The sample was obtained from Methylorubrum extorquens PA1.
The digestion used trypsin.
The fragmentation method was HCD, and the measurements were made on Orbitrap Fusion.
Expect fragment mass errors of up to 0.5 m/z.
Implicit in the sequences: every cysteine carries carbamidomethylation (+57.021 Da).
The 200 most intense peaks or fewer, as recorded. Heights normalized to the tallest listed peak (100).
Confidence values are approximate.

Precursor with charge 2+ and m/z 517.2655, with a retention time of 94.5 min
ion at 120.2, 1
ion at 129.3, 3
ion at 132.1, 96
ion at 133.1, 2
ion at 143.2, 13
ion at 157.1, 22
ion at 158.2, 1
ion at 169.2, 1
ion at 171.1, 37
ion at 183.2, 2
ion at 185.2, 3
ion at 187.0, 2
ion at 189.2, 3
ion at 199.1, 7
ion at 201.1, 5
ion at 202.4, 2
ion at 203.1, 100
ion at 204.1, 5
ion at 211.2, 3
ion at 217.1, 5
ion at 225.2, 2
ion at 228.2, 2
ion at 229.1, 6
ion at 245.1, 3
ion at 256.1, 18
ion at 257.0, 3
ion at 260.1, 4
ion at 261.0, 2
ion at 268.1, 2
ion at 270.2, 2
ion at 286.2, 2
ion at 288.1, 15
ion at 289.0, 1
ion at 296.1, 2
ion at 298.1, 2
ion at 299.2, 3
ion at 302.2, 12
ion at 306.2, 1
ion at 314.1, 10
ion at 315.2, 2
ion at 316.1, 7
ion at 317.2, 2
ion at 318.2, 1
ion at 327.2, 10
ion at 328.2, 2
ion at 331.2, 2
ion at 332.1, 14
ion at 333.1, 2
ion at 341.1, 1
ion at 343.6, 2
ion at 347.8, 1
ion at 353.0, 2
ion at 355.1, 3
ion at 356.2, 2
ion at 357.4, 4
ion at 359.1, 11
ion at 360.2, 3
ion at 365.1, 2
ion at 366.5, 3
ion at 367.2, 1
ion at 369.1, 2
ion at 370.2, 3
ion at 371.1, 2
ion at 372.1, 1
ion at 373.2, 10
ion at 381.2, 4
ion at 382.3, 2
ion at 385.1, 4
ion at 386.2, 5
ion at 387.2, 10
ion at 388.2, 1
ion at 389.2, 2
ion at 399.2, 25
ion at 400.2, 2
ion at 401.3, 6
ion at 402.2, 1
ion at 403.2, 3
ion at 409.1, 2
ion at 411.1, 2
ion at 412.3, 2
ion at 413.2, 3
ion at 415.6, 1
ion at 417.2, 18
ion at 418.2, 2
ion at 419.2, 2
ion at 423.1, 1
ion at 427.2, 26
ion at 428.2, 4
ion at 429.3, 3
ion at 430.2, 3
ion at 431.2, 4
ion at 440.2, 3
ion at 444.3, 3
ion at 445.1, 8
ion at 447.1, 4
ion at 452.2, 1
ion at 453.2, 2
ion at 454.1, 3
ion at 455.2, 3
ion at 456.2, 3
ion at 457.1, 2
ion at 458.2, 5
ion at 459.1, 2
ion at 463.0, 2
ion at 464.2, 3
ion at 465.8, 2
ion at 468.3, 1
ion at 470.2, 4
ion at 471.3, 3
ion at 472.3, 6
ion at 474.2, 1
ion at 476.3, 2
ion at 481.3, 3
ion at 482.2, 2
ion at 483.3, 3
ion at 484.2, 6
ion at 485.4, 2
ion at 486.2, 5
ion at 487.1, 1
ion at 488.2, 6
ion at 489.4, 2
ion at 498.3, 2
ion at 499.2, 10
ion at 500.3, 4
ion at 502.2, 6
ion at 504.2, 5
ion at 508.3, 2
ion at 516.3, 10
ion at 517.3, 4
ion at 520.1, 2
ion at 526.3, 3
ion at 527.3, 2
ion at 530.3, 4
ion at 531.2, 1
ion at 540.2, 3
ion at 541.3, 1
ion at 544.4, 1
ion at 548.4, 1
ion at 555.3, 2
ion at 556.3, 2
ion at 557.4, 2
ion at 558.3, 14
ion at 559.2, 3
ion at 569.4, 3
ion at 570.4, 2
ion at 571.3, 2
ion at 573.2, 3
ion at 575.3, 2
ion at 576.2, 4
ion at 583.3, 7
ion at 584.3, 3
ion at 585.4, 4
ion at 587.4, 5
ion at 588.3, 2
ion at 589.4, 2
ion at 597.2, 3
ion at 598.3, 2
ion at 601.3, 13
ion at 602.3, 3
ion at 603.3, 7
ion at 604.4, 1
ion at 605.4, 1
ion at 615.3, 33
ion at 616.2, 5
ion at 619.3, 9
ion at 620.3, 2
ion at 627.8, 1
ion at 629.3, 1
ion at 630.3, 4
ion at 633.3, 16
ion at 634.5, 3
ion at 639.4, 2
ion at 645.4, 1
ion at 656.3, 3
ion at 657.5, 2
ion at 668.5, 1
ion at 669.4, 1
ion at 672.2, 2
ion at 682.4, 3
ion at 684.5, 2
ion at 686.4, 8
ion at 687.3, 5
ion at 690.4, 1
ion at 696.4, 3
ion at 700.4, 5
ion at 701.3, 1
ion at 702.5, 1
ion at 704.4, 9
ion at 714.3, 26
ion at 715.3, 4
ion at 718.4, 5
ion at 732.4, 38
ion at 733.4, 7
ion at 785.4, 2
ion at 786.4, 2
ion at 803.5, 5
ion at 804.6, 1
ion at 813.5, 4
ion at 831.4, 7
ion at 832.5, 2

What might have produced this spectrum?
ESDIMGVVAL - 0.99

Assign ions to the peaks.
mz,ion
132.1,y1
199.1,b2-H2O
203.1,y2
217.1,b2
302.2,y3
314.1,b3-H2O
332.1,b3
401.3,y4
402.2,y4+i
417.2,a4
427.2,b4-H2O
428.2,b4-H2O+i
445.1,b4
558.3,b5-H2O
559.2,b5-H2O+i
576.2,b5
589.4,y6
615.3,b6-H2O
616.2,b6-H2O+i
633.3,b6
714.3,b7-H2O
715.3,b7-H2O+i
732.4,b7
733.4,b7+i
831.4,b8
832.5,b8+i